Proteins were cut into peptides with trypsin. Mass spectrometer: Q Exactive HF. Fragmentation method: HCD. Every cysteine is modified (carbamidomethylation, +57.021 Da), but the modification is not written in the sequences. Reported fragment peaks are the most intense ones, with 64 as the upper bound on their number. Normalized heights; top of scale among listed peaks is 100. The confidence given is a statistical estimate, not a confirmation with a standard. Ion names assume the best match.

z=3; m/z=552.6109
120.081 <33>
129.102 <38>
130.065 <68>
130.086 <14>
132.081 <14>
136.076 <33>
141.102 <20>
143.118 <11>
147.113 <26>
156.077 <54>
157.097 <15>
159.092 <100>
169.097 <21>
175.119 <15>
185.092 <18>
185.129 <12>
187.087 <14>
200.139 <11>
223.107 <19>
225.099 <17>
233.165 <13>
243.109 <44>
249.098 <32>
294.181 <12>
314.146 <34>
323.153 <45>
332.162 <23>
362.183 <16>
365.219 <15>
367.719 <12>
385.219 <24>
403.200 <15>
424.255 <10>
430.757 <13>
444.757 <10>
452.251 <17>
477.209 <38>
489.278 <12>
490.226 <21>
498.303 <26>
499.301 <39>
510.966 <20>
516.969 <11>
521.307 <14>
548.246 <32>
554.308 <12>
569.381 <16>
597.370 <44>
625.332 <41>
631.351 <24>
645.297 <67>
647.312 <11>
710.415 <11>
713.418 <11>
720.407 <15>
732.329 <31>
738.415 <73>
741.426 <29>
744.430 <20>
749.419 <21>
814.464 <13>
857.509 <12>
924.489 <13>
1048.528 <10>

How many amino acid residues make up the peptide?
It contains 16 residues.

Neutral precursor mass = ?
In daltons, 1654.811, from (m/z − 1.00728) × 3.

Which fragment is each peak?
y1 +H (156.08), y2 +S (243.11), y3 +A (314.15), y4 +Y (477.21), y5 +A (548.25), y6 +P (645.30), y6++ (323.15), y7 +S (732.33), b2 +KA (200.14), b7 (625.33), b8 +L (738.42), b9 +W (924.49), y2-H2O (225.10), b8-H2O (720.41), a8 (710.42), int. PA-CO (141.10), int. SP-CO (157.10), int. PA (169.10), int. SP (185.09), int. PAY (332.16), int. PAYA (403.20), int. PPSGL (452.25), int. PAYAS (490.23), Y immonium (136.08), W immonium (159.09)

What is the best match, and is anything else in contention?
1. KASPPSGLWSPAYASH: 99%

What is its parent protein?
Nuclear pore membrane glycoprotein 210 (NUP210, Q8TEM1), residues 1872 to 1887.